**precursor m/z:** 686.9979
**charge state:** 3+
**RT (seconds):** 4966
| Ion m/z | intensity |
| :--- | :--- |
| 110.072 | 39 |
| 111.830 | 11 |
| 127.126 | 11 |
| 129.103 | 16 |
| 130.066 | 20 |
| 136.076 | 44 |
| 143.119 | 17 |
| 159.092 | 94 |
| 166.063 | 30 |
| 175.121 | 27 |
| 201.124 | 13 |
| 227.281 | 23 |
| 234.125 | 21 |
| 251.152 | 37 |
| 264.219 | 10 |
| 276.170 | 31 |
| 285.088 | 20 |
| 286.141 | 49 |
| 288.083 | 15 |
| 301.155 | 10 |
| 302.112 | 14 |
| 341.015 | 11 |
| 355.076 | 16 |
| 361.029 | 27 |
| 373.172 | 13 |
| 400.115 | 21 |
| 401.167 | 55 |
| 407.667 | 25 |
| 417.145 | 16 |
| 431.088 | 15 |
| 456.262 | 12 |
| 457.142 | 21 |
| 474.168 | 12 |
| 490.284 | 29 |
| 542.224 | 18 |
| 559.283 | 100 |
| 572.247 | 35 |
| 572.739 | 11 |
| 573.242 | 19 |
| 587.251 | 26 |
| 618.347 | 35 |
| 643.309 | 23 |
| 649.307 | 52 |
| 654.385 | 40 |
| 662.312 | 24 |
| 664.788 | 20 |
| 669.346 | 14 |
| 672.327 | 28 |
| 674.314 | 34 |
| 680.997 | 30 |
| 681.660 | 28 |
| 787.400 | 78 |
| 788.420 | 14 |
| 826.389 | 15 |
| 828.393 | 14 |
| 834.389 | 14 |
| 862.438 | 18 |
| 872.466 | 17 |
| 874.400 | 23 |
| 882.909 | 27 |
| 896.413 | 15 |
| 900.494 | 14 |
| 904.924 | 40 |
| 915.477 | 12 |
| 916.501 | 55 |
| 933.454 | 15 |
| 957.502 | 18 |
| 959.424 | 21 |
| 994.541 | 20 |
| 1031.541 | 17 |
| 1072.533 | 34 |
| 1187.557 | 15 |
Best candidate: IHNANPELTDGQIQAMLR with a calcium ion in place of two protons (+37.947 Da) (unlocalised) (prob. 0.40)
Assigned peaks:
110.072	imm. H
175.121	y1
251.152	b2
407.667	b7 2+
490.284	y4
572.247	b10 2+
618.347	y5
649.307	y17 3+
664.788	b12 2+
680.997	p-H2O 3+
896.413	y16-NH3 2+
904.924	y16 2+
916.501	y8
1031.541	y9

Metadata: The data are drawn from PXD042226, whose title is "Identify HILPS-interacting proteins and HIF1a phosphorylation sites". Species sampled: Homo sapiens. The peptides come from proteins digested with trypsin. For these measurements the instrument was Q Exactive and fragmentation was done by HCD.